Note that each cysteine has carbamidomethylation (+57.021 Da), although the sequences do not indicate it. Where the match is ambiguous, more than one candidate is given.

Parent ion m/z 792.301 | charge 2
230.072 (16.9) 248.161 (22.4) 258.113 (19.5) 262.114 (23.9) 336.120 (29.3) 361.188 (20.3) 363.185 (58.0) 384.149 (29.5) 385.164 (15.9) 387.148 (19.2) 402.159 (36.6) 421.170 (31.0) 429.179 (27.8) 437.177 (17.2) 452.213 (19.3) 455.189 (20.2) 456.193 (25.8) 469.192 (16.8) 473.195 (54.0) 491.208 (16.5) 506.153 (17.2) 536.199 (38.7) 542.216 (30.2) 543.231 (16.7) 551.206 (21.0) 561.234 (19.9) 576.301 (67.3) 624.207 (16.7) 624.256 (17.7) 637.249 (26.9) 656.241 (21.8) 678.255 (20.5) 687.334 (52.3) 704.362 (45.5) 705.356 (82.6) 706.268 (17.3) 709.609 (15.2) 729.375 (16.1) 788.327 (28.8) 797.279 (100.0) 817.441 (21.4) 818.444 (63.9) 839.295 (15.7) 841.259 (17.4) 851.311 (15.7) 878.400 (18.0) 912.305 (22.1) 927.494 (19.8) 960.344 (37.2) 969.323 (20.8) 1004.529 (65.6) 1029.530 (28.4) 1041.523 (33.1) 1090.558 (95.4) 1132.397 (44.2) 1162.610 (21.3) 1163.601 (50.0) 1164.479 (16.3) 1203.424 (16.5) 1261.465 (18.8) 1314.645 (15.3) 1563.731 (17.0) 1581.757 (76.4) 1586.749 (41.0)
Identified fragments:
* 452.213 = y5
* 624.256 = y7 +GD
* 421.170 = b3 +YQE
* 536.199 = b4 +D
* 637.249 = b5 +T
* 797.279 = b6 +C
* 960.344 = b7 +Y
* 1132.397 = b9 +GD
* 1203.424 = b10 +A
Candidate peptides:
* YQEDTCYGDAGSAF (99%)
PTMs: only the fixed ones | Backbone bonds with an ion: 7 of 13 | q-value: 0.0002 | Observed mass: 1582.587 Da | Peptide ends: one end was not made by the enzyme | Order taken from the database: Y1-E3, G8-D9, G11-F14

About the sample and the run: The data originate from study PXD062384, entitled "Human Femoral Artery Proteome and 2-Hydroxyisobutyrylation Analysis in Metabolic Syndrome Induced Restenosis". The sample analysed here came from Homo sapiens. The protease used was trypsin. The data come from timsTOF Pro. The peak lists were processed by MaxQuant, which moves fragments of known charge to their 1+ m/z.